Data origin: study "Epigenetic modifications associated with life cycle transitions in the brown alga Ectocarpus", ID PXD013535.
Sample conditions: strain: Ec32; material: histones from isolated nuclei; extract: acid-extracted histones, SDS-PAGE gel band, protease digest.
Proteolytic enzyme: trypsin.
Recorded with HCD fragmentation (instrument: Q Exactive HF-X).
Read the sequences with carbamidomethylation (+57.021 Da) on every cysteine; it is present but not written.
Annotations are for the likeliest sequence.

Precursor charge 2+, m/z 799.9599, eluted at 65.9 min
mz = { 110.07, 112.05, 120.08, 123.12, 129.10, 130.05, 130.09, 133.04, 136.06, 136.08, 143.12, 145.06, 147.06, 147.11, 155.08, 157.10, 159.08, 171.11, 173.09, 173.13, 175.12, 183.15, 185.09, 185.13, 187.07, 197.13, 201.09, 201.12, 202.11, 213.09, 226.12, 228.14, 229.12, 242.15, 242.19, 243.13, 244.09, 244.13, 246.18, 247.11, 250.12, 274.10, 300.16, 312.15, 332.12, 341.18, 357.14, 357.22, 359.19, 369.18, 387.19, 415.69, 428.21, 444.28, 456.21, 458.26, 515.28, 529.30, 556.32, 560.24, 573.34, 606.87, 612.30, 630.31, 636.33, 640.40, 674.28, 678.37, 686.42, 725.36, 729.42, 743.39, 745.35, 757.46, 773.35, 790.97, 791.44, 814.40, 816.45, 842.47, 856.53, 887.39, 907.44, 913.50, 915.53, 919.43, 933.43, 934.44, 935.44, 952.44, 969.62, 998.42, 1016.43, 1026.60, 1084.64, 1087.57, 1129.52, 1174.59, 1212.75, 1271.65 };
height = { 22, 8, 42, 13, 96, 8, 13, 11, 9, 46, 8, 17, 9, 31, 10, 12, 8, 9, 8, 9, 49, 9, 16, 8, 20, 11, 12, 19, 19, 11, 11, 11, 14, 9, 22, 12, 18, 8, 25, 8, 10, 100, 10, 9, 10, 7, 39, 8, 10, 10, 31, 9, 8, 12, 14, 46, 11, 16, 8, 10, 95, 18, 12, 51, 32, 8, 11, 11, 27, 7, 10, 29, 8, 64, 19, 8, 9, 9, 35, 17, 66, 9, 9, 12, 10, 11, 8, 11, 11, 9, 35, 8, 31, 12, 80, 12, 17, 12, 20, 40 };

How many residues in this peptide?
The peptide has 15 residues.

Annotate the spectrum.
y1 = 175.12; y5 = 573.34; y6 = 686.42; y7 = 757.46; y8 = 856.53; y9 = 969.62; y10 = 1084.64; y11 = 1212.75; y11^2+ = 606.87; b2 = 145.06; b3 = 274.10; b4 = 387.19; b5 = 515.28; b6 = 630.31; b7 = 743.39; b8 = 842.47; b9 = 913.50; b4-18 = 369.18; b6-18 = 612.30; a4 = 359.19; precursor-18^2+ = 790.97; precursor-17^2+ = 791.44; internal GEL = 300.16; internal LKD = 357.22

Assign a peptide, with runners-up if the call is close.
SGELKDIVAIPTSIR [0.99]
Looks chimeric with: M[Oxidation]PSVEGGVGGELPSGDVSVTAPDVK/3 at m/z 800.72, with y1 = 147.11; y2 = 246.18; y4 = 458.26; y5 = 529.30; b5 = 560.24; y7 = 729.42; b8 = 773.35; y8 = 816.45; b10 = 887.39; b11 = 1016.43; y11 = 1087.57; b12 = 1129.52; y13 = 1271.65